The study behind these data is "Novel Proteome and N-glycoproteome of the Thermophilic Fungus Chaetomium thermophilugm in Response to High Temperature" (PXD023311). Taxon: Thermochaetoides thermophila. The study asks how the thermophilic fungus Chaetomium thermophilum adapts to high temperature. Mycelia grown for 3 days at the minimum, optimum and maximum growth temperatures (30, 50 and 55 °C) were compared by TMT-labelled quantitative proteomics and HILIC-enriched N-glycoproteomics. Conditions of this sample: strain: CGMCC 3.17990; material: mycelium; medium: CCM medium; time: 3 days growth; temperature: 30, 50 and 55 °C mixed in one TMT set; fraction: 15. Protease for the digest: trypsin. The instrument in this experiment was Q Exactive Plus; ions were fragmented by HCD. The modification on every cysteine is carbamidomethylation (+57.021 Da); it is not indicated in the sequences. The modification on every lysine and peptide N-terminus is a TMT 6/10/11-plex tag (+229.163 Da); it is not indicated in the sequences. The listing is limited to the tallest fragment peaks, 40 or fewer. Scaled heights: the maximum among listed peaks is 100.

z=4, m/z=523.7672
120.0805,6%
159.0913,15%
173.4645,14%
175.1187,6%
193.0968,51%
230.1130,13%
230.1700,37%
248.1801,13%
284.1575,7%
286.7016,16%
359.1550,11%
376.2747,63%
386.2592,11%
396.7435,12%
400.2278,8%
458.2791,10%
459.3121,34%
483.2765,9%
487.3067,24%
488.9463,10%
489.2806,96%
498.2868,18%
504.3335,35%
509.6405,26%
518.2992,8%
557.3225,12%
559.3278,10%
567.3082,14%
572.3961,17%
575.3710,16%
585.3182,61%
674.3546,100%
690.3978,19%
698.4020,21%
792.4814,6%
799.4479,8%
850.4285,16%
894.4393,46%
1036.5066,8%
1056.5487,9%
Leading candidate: PGNSITQEWCDAQK
ID confidence: 0.99
Modifications: only the fixed ones | Precursor error: -3.1 ppm | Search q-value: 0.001 | Protein match: Glucanase (CTHT_0031000, G0S477) | Protein positions: 344-357 | Cleavage: one end was not made by the enzyme
Peak assignments:
159.0913	W immonium
230.1700	whole tag
359.1550	internal TQE
376.2747	y1
487.3067	y2-NH3
498.2868	b3
504.3335	y2
557.3225	a4
567.3082	b4-H2O
575.3710	y3
585.3182	b4
690.3978	y4
698.4020	b5
799.4479	b6
850.4285	y5
1036.5066	y6
1056.5487	b8